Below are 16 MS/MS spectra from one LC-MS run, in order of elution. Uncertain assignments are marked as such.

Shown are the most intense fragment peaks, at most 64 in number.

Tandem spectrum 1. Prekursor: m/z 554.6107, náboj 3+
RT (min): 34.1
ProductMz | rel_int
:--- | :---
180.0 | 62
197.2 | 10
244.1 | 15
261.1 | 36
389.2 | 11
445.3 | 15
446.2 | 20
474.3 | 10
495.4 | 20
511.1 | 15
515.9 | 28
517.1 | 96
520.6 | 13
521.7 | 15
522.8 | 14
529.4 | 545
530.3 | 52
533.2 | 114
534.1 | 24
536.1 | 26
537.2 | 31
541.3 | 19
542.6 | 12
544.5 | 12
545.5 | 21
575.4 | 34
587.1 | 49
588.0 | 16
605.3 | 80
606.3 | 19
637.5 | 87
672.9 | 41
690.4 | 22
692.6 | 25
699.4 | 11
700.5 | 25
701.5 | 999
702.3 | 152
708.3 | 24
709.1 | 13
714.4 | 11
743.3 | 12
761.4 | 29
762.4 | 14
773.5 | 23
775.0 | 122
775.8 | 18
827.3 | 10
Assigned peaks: 575.4 is y5 | 529.4 is y10(2+) | 672.9 is y13(2+) +ATN(+0.98) | 701.5 is y14(2+) +G | 775.0 is y15(2+) +M(+15.99) | 261.1 is b2 +LM(+15.99) | 605.3 is b6 | 773.5 is b8 +PA | 637.5 is y12(2+) or b13(2+) | 606.3 is b6 M+1
Suggested sequence: LM(+15.99)GATN(+0.98)PANAEEGTIR
Est. probability: 0.90
Matched intensity: 65%
Source protein: Nucleoside diphosphate kinase (ndk, A0A7W7ZF25)
Position in protein: 88-103

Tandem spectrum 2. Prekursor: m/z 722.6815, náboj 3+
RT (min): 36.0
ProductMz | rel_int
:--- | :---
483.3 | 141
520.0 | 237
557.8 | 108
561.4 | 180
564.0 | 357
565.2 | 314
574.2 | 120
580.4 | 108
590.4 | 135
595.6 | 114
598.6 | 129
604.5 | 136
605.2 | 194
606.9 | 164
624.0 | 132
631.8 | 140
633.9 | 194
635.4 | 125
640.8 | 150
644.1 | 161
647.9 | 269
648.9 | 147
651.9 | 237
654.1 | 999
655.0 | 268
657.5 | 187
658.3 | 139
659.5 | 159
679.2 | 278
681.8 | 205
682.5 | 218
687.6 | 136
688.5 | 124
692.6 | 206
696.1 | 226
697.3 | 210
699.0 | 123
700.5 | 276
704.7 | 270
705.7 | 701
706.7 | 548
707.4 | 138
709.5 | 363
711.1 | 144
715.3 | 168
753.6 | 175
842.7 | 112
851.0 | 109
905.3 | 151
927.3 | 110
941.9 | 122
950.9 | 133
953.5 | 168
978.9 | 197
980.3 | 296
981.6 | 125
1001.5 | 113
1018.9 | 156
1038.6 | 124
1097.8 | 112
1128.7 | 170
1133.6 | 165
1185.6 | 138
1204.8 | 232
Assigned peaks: none made
Suggested sequence: no reliable match

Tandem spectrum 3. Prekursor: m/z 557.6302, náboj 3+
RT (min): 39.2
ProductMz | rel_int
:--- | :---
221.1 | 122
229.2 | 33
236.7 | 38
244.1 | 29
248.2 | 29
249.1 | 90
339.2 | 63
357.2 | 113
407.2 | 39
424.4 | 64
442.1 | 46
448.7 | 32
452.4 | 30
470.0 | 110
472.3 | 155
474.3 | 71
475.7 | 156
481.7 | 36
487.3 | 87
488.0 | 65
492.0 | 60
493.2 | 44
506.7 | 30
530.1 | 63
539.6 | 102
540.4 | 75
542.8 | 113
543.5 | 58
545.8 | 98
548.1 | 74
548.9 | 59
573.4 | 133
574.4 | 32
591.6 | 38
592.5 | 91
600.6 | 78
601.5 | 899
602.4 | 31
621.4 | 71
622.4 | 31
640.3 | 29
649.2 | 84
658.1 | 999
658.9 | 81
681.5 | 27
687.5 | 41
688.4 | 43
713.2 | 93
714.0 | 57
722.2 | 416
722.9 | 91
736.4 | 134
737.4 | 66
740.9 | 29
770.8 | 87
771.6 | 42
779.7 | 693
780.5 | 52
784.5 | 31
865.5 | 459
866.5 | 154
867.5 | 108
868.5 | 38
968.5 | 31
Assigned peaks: 472.3 is y4 | 573.4 is y5 +T | 688.4 is y6 +D | 487.3 is y8(2+) +RE | 601.5 is y10(2+) +VE | 658.1 is y11(2+) +I | 722.2 is y12(2+) +Q | 779.7 is y13(2+) +N(+0.98) | 229.2 is b2 +LN(+0.98) | 357.2 is b3 +Q | 470.0 is b4 +I | 542.8 is y9-H2O(2+) | 339.2 is b3-H2O | 649.2 is b11(2+) or y11-H2O(2+) | 574.4 is y5 M+1
Suggested sequence: LN(+0.98)QIVEREDTPSIR
Est. probability: 0.95
Matched intensity: 53%
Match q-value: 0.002

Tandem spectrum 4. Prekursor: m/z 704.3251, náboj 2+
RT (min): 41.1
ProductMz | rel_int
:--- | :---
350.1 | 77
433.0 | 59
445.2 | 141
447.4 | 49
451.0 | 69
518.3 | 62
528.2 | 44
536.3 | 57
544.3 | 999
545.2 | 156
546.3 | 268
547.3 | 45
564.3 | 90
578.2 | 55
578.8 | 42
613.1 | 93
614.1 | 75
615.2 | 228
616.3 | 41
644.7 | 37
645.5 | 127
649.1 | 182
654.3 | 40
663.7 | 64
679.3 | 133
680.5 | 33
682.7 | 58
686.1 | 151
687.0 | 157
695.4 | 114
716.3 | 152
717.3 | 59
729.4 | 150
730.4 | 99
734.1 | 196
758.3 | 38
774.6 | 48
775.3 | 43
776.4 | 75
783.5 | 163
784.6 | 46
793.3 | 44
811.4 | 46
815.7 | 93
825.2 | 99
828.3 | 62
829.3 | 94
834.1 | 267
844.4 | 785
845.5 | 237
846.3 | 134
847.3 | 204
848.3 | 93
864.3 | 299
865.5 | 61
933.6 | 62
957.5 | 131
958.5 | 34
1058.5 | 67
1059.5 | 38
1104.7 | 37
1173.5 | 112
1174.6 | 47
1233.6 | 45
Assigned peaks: 544.3 is y4 | 615.2 is y5 +A | 729.4 is y6 +N | 844.4 is y7 +D | 957.5 is y8 +I | 1058.5 is y9 +T | 1173.5 is y10 +D | 350.1 is b3 +SFD | 451.0 is b4 +T | 564.3 is b5 +I | 679.3 is b6 +D | 793.3 is b7 +N | 864.3 is b8 +A | 1233.6 is b11 +PE(+14.02)E | 546.3 is b5-H2O | 776.4 is b7-NH3 | 847.3 is b8-NH3 | 536.3 is a5 | 695.4 is precursor-H2O(2+) | 545.2 is y4 M+1 | 547.3 is b5-H2O M+1 | 616.3 is y5 M+1 | 680.5 is b6 M+1 | 845.5 is y7 M+1 | 848.3 is b8-NH3 M+1 | 865.5 is b8 M+1 | 958.5 is y8 M+1 | 1059.5 is y9 M+1 | 1174.6 is y10 M+1
Suggested sequence: SFDTIDNAPE(+14.02)ER
Est. probability: 0.50
Other contenders: SFDTIDNAPEE(+14.02)R (prob. 0.35)
Localization is not certain.

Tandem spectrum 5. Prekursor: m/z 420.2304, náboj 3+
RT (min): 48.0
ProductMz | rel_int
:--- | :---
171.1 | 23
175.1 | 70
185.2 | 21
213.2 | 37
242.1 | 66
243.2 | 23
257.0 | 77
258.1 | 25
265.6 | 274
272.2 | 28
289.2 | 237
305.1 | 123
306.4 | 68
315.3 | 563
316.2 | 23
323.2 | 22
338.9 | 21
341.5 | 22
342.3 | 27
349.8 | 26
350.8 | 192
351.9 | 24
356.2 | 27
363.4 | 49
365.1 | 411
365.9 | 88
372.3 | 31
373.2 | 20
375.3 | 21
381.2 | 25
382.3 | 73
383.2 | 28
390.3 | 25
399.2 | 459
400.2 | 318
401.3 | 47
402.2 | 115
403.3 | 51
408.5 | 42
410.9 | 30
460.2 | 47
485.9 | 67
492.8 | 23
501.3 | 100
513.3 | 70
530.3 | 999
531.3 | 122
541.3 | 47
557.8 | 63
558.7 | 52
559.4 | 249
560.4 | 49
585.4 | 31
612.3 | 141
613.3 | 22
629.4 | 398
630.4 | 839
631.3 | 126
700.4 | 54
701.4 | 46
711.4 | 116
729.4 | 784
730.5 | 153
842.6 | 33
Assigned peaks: 630.4 is y6 | 485.9 is y10(2+) | 842.6 is b9 | 399.2 is y4-NH3 | 612.3 is y6-H2O | 265.6 is b6(2+) or y5(2+) | 365.1 is y7(2+) or b8(2+) | 711.4 is b8-H2O or y7-H2O | 729.4 is y7 or b8 | 613.3 is y6-H2O M+1 | 631.3 is y6 M+1
Suggested sequence: GTELAGVTLDPGK selected as M+1
Est. probability: 0.35
Other contenders: anything else (prob. 0.65)

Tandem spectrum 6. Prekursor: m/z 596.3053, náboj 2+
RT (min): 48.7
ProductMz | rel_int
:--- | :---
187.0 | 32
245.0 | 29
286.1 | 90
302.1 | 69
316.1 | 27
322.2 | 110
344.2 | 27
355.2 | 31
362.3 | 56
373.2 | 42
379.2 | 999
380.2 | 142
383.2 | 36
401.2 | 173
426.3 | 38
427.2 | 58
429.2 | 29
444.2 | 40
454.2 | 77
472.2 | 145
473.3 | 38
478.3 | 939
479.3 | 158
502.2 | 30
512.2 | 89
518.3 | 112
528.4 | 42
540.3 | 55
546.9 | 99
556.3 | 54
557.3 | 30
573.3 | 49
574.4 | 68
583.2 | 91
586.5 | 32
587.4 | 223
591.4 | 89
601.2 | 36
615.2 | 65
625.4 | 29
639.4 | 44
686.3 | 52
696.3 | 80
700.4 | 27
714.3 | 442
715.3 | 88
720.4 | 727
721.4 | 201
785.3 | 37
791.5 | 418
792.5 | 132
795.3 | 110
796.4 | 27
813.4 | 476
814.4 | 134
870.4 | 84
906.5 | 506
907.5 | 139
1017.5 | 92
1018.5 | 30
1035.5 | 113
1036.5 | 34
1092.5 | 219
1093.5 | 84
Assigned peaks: 322.2 is y2 +M(+15.99)R | 379.2 is y3 +G | 720.4 is y6 +VEI | 791.5 is y7 +A | 1092.5 is y10 +ASE(+14.02) | 546.9 is y10(2+) | 401.2 is b4 | 472.2 is b5 +A | 700.4 is b7 +VE | 813.4 is b8 +I | 870.4 is b9 +G | 1017.5 is b10 +M(+15.99) | 383.2 is b4-H2O | 454.2 is b5-H2O | 373.2 is a4 | 444.2 is a5 | 587.4 is precursor-H2O(2+) | 380.2 is y3 M+1 | 473.3 is b5 M+1 | 721.4 is y6 M+1 | 792.5 is y7 M+1 | 814.4 is b8 M+1 | 1018.5 is b10 M+1 | 1093.5 is y10 M+1
Suggested sequence: VASE(+14.02)AVEIGM(+15.99)R
Est. probability: 0.45
Other contenders: VASE(+14.02)AEVIGM(+15.99)R (prob. 0.40)
Two adjacent residues could be the other way round.

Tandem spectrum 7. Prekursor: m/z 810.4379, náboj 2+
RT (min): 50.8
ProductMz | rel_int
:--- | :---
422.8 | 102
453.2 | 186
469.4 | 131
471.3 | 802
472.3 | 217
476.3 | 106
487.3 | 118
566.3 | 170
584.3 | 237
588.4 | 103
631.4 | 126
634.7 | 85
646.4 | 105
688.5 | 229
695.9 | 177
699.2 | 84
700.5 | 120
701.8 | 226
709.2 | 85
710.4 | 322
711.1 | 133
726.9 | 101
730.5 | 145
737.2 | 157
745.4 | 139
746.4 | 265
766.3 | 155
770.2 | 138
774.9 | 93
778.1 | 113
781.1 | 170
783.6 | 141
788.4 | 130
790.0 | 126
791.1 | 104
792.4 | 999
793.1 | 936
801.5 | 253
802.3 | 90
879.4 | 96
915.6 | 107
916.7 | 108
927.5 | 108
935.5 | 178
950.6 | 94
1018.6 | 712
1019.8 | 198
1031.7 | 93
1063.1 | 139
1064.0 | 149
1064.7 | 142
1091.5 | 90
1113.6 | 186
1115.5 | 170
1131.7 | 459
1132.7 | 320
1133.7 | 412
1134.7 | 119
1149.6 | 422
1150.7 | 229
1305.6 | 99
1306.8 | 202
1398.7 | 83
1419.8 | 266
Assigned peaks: 471.3 is y5 | 1018.6 is y10 | 1133.7 is y11 +N(+0.98) | 487.3 is b4 | 788.4 is b7 +N(+0.98)GE | 935.5 is b8 +F | 1149.6 is b10 +TI | 453.2 is y5-H2O | 469.4 is b4-H2O | 1398.7 is b13-H2O | 584.3 is b5-H2O or y6 | 631.4 is a6 or y12(2+) | 801.5 is precursor-H2O(2+) | 472.3 is y5 M+1 | 1134.7 is y11 M+1 | 1150.7 is b10 M+1
Suggested sequence: ETKKN(+0.98)GEFTIPGIGK
Est. probability: 0.65
Other contenders: ETKKN(+0.98)GEFTIPGLGK (prob. 0.30)
The sequence fits with Ile and with Leu.

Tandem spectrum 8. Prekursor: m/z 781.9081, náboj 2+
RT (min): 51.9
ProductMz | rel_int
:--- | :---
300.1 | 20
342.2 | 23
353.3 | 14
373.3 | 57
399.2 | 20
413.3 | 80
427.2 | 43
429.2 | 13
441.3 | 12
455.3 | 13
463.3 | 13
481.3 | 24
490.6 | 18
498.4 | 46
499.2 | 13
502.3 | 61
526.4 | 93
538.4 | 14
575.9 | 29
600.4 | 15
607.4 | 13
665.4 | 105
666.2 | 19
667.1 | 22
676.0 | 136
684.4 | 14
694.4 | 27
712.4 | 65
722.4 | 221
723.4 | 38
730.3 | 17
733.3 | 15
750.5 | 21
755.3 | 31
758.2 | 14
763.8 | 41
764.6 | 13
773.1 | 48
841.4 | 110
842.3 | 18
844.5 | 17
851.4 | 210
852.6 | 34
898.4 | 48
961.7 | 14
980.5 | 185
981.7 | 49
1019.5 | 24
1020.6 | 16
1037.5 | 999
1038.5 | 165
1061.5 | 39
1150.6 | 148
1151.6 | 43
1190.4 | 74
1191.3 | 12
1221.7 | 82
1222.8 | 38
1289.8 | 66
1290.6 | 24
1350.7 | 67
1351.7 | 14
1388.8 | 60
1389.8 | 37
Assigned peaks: 373.3 is y3 +VVR | 502.3 is y4 +E | 665.4 is y5 +Y | 722.4 is y6 +G | 851.4 is y7 +E | 980.5 is y8 +E | 1037.5 is y9 +G | 1150.6 is y10 +I | 575.9 is y10(2+) | 1221.7 is y11 +A | 342.2 is b3 +LIN(+0.98) | 413.3 is b4 +A | 526.4 is b5 +I | 712.4 is b7 +GE | 841.4 is b8 +E | 898.4 is b9 +G | 1061.5 is b10 +Y | 1289.8 is b12 +EV | 1388.8 is b13 +V | 1019.5 is y9-H2O | 694.4 is b7-H2O | 498.4 is a5 | 773.1 is precursor-H2O(2+) | 666.2 is y5 M+1 | 723.4 is y6 M+1 | 842.3 is b8 M+1 | 852.6 is y7 M+1 | 1020.6 is y9-H2O M+1 | 1038.5 is y9 M+1 | 1151.6 is y10 M+1 | 1222.8 is y11 M+1 | 1290.6 is b12 M+1 | 1389.8 is b13 M+1
Suggested sequence: LIN(+0.98)AIGEEGYEVVR
Est. probability: 0.95
Matched intensity: 80%
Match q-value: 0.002
Source protein: Arginine decarboxylase (HDF16_002720, A0A7W7ZDP8)
Position in protein: 28-41

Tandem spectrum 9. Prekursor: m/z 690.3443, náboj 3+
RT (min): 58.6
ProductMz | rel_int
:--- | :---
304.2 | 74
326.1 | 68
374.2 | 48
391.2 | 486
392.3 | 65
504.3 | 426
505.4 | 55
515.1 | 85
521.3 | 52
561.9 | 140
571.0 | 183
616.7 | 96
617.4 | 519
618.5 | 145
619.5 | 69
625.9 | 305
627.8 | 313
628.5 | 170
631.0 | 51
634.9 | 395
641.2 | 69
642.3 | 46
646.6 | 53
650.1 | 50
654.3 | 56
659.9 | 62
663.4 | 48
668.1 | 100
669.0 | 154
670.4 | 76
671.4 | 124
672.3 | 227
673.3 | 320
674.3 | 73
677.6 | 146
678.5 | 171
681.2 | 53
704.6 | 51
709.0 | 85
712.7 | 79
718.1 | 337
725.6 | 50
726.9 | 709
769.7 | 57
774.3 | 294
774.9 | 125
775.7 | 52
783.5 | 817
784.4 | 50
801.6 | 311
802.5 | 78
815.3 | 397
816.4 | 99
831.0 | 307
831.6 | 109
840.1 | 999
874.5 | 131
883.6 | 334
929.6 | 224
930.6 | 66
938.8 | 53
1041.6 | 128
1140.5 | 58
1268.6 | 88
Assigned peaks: none made
Suggested sequence: no confident match

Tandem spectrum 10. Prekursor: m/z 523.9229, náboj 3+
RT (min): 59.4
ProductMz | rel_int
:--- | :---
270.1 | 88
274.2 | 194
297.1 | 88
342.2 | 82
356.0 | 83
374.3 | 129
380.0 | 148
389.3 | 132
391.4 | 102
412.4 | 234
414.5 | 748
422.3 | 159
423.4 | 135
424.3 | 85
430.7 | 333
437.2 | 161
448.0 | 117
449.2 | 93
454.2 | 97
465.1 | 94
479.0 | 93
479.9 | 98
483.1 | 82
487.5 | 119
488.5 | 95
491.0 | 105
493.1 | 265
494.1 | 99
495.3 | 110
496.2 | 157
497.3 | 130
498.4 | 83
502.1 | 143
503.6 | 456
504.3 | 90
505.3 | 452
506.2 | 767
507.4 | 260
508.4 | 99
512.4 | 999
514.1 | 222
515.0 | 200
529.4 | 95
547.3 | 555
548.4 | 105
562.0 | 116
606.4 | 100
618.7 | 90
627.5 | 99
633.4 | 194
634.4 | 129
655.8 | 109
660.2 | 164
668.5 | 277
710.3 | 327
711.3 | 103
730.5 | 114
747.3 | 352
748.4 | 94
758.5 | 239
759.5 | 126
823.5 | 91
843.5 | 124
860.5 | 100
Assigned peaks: none made
Suggested sequence: unassigned

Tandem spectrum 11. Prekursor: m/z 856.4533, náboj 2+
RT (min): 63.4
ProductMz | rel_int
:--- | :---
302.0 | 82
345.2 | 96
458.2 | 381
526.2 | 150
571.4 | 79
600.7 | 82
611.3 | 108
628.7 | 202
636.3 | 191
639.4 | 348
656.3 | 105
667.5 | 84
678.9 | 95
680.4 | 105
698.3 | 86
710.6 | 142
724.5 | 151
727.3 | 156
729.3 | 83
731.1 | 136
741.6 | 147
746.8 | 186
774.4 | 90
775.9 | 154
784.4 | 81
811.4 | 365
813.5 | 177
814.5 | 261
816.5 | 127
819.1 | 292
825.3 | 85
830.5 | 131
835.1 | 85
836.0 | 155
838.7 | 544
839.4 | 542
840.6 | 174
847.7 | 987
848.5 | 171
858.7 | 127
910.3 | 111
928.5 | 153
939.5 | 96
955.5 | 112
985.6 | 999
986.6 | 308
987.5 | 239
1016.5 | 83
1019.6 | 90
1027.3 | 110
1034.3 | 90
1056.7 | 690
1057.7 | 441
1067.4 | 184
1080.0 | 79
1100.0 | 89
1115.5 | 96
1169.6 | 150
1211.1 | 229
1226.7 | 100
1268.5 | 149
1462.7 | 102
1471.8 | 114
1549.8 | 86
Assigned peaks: 345.2 is y3 +LRG | 458.2 is y4 +L | 571.4 is y5 +L | 813.5 is y8 +NAG | 928.5 is y9 +D | 985.6 is y10 +G | 1056.7 is y11 +A | 1169.6 is y12 +L | 1226.7 is y13 +G | 656.3 is b6 | 727.3 is b7 +A | 784.4 is b8 +G | 819.1 is b16(2+) | 611.3 is y6-NH3 | 526.2 is b5-NH3 | 639.4 is b6-NH3 | 1067.4 is b11-NH3 | 1462.7 is b15-H2O | 847.7 is precursor-H2O(2+) | 986.6 is y10 M+1 | 1057.7 is y11 M+1
Suggested sequence: QLDEGLAGDNAGLLLRG
Est. probability: 0.99
Matched intensity: 48%
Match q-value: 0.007
Termini: one end was not made by the enzyme

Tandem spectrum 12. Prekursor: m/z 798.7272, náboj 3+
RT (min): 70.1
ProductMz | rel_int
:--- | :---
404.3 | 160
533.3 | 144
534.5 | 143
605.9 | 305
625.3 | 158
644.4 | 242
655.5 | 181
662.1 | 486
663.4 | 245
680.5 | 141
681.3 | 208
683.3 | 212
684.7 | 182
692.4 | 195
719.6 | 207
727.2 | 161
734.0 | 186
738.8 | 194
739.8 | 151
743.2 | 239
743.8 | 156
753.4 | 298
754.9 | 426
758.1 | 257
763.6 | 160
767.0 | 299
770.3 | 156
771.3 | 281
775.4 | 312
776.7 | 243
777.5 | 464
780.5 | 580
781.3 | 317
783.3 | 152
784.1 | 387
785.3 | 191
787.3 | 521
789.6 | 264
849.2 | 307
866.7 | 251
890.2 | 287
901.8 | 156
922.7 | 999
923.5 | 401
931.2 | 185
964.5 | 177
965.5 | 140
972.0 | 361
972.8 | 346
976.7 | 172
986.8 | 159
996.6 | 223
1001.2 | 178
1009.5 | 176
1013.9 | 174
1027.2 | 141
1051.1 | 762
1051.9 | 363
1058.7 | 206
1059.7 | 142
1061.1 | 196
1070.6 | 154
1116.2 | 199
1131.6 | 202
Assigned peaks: 404.3 is y4 | 533.3 is y5 +E | 662.1 is y6 +E | 775.4 is y7 +I | 1131.6 is y10 +QDL | 692.4 is y12(2+) +HD | 743.2 is y13(2+) +T | 849.2 is y15(2+) +LV | 922.7 is y16(2+) +F | 972.0 is y17(2+) +V | 1051.1 is y19(2+) +GT | 753.4 is b13(2+) | 866.7 is b15(2+) +LI | 931.2 is b16(2+) +E
Suggested sequence: YEGTVFLVTHDQDLIEEAGTR selected as M+1
Est. probability: 0.99
Matched intensity: 29%
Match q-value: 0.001
Source protein: ATPase subunit of ABC transporter with duplicated ATPase domains (HDF16_001223, A0A7W8E254)
Position in protein: 493-513

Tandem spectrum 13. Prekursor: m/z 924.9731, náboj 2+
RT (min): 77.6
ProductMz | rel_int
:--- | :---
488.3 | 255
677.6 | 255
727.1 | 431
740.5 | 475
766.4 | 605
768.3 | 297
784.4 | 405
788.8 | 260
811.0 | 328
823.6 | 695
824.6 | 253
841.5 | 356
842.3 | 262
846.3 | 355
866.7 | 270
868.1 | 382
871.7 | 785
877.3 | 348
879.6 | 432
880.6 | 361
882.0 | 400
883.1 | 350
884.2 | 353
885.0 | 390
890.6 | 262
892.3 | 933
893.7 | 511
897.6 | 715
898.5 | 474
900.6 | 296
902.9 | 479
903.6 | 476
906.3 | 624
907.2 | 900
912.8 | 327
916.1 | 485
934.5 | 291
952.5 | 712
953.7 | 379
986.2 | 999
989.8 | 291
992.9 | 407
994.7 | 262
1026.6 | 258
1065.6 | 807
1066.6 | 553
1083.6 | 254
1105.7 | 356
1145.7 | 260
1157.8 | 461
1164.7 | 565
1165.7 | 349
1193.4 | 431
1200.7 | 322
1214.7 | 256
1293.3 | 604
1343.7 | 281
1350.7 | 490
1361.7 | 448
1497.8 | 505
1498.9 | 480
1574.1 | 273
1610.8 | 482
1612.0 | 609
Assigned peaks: none made
Suggested sequence: none found

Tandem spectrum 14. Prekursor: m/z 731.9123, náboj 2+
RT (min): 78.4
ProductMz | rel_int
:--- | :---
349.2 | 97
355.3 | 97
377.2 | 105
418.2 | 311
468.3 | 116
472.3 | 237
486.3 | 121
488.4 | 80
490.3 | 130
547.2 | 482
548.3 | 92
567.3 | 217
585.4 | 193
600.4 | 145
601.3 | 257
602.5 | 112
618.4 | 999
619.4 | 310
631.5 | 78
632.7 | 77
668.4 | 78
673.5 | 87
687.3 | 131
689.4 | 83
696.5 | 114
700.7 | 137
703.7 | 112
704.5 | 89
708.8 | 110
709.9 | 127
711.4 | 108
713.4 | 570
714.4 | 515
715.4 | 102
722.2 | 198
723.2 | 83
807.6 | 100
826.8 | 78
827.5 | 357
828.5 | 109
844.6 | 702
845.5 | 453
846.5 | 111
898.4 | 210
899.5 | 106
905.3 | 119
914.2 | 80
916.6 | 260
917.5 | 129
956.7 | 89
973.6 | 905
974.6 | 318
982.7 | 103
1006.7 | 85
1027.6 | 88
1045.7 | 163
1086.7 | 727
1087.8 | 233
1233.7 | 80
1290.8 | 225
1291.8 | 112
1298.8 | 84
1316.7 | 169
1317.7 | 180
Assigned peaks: 418.2 is y4 | 547.2 is y5 +E | 618.4 is y6 +A | 844.6 is y8 +LL | 973.6 is y9 +E | 1086.7 is y10 +L | 1233.7 is y11 +F | 1290.8 is y12 +G | 377.2 is b4 | 490.3 is b5 +L | 916.6 is b9 | 1045.7 is b10 +E | 1316.7 is b13 +TAV | 600.4 is y6-H2O | 472.3 is b5-H2O | 1027.6 is b10-H2O | 1298.8 is b13-H2O | 349.2 is a4 | 601.3 is b6-H2O or y6-NH3 | 827.5 is b8-H2O or y8-NH3 | 548.3 is y5 M+1 | 917.5 is b9 M+1 | 974.6 is y9 M+1 | 1087.8 is y10 M+1 | 1291.8 is y12 M+1
Suggested sequence: TAGFLELLAETAVK
Est. probability: 0.99
Matched intensity: 56%
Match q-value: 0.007
Source protein: Viral histone-like protein (HDF16_003029, A0A7W7ZE98)
Position in protein: 25-38
Termini: one end was not made by the enzyme

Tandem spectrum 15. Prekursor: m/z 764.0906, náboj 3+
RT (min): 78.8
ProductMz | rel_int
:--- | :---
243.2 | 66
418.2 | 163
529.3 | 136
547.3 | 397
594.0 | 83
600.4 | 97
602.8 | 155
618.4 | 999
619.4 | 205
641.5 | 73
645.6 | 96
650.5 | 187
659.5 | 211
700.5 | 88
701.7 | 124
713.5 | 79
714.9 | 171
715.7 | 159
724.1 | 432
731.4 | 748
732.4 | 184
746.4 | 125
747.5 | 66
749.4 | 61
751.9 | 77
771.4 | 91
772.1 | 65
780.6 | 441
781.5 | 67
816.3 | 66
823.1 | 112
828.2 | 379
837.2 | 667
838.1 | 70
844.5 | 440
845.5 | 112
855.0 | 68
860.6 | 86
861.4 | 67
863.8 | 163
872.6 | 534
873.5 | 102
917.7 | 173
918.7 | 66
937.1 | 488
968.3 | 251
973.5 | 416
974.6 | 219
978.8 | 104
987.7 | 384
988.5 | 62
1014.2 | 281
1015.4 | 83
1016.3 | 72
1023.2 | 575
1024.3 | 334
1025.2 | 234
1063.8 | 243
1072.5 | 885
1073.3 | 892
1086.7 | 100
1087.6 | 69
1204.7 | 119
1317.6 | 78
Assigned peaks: 418.2 is y4 | 547.3 is y5 +E | 618.4 is y6 +A | 731.4 is y7 +L | 844.5 is y8 +L | 973.5 is y9 +E | 1086.7 is y10 +L | 917.7 is y17(2+) | 968.3 is y18(2+) +T | 243.2 is b2 +LE | 700.5 is b6 | 1204.7 is b11 | 602.8 is b11(2+) | 1317.6 is b12 +L | 659.5 is b12(2+) | 724.1 is b13(2+) +E | 780.6 is b14(2+) +L | 837.2 is b15(2+) +L | 872.6 is b16(2+) +A | 937.1 is b17(2+) +E | 987.7 is b18(2+) +T | 1023.2 is b19(2+) +A | 1072.5 is b20(2+) +V | 600.4 is y6-H2O | 713.5 is y7-H2O | 594.0 is b11-H2O(2+) | 650.5 is b12-H2O(2+) | 714.9 is b13-H2O(2+) | 771.4 is b14-H2O(2+) | 1014.2 is b19-H2O(2+) | 529.3 is b10(2+) or y5-H2O | 619.4 is y6 M+1 | 732.4 is y7 M+1 | 845.5 is y8 M+1 | 974.6 is y9 M+1 | 1087.6 is y10 M+1
Suggested sequence: LELTN(+0.98)KQTAGFLELLAETAVK
Est. probability: 0.60
Other contenders: LELTNKQ(+0.98)TAGFLELLAETAVK (prob. 0.30)
Localization is not certain.
Source protein: Viral histone-like protein (HDF16_003029, A0A7W7ZE98)
Position in protein: 18-38

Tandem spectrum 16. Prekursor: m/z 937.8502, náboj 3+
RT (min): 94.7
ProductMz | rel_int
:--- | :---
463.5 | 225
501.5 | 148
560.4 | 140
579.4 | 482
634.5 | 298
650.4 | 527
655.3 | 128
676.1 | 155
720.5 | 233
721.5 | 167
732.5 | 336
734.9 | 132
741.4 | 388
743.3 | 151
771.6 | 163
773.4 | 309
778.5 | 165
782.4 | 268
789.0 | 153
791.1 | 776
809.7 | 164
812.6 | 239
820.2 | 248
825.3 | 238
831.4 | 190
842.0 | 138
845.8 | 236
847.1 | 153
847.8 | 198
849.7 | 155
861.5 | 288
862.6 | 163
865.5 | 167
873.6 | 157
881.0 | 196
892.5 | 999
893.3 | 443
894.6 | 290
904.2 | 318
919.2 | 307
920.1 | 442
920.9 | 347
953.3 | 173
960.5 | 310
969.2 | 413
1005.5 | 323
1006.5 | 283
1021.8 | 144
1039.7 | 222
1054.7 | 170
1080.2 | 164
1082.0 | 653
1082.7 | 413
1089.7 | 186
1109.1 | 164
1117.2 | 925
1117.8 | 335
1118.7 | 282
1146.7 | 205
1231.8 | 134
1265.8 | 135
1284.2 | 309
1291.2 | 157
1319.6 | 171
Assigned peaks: none made
Suggested sequence: no peptide assigned

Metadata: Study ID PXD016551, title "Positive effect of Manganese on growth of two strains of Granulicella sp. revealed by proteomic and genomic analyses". Sample species: Granulicella sp. Sample conditions: strain: 5B5; genome: CP046444; material: cells (cytosolic protein extract); time: day 4 of growth; medium: PSYL5 medium. The protein sample was treated with trypsin for digestion. These are CID spectra acquired on LTQ Orbitrap Velos. Fragment tolerance: 0.5 m/z.